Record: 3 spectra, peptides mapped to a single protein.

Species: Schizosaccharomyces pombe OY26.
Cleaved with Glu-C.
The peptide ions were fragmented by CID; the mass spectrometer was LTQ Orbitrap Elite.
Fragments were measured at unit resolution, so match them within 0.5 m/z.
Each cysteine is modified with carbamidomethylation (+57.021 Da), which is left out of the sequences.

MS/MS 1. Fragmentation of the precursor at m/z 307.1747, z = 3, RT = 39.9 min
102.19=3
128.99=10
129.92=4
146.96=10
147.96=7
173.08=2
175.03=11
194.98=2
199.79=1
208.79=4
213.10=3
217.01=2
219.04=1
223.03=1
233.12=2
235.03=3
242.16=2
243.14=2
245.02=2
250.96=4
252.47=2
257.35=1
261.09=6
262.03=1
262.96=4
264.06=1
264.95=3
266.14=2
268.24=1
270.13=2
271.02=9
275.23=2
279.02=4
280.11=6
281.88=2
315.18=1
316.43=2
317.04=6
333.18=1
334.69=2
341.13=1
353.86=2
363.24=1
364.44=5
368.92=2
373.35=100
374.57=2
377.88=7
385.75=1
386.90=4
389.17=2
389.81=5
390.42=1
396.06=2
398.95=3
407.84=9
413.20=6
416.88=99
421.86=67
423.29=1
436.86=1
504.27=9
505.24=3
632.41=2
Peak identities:
ion	m/z
y2+ +LE	261.09
y4+ +DK	504.27
y5+ +K	632.41
y6++ +L	373.35
y7++ +S	416.88
b2+ +SS	175.03
b4++ +LK	208.79
b7++ +DKL	386.90
y7-H2O++	407.84
a2+	146.96
y4+ isotope	505.24
First choice: SSLKDKLE - near certain

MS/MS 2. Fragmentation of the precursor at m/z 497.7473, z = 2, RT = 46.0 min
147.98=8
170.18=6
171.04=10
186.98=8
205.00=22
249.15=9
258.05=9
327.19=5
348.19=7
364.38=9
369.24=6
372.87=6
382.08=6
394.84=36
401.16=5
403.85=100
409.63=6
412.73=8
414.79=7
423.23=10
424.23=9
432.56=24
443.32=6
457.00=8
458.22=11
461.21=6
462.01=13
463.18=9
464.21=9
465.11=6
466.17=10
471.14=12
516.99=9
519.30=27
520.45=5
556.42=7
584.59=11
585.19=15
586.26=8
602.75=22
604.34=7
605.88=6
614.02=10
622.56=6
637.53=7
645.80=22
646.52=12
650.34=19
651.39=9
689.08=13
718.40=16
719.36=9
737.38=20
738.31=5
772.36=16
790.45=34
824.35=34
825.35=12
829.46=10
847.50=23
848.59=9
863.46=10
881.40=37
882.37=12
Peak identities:
ion	m/z
y1+ +E	147.98
y2+ +G	205.00
y5+ +KSV	519.30
y6+ +M	650.34
y7+ +S	737.38
y7++	369.24
y8+ +S	824.35
y8++	412.73
y9+ +G	881.40
b2+ +IG	171.04
b3+ +S	258.05
b6+ +SMK	604.34
b8+ +SV	790.45
b9+ +G	847.50
y8-H2O++	403.85
y9-H2O+	863.46
b4-H2O+	327.19
b5-H2O+	458.22
b8-H2O+	772.36
b9-H2O+	829.46
y5+ isotope	520.45
y6+ isotope	651.39
y7+ isotope	738.31
y8+ isotope	825.35
b9+ isotope	848.59
y9+ isotope	882.37
First choice: IGSSMKSVGE - near certain

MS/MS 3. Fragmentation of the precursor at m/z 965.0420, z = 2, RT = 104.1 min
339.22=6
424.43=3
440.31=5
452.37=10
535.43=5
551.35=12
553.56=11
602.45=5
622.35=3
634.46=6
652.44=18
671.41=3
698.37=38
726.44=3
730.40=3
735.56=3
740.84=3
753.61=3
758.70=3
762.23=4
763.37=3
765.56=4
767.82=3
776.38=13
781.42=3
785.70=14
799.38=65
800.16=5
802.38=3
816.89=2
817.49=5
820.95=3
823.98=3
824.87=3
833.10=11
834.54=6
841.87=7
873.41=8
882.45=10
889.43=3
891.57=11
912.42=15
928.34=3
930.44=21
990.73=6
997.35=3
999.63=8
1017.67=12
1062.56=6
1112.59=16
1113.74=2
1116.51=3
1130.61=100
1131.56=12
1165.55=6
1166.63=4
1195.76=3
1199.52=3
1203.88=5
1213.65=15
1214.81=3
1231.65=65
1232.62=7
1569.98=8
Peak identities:
ion	m/z
y6+	698.37
y8+ +LT	912.42
y9+ +S	999.63
y10+ +L	1112.59
y14++	735.56
b7+	730.40
b8+ +S	817.49
b9+ +L	930.44
b10+ +S	1017.67
b11+ +L	1130.61
b12+ +T	1231.65
b15+ +PQI	1569.98
b15++	785.70
b17++ +LV	891.57
y7-H2O+	781.42
b12-H2O+	1213.65
b15-H2O++	776.38
b16-H2O++	833.10
b17-H2O++	882.45
y7+ or b8-H2O+	799.38
y10+ isotope	1113.74
b11+ isotope	1131.56
b12-H2O+ isotope	1214.81
b12+ isotope	1232.62
First choice: LQSMAAKSLSLTPQILVE - near certain

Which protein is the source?
Carbamoyl phosphate synthase arginine-specific large chain, mitochondrial (arg4, O94313).

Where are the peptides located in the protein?
LQSMAAKSLSLTPQILVE (267-284), IGSSMKSVGE (449-458), SSLKDKLE (801-808).

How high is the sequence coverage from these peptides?
Coverage by residue: 36 of 1160 (3%).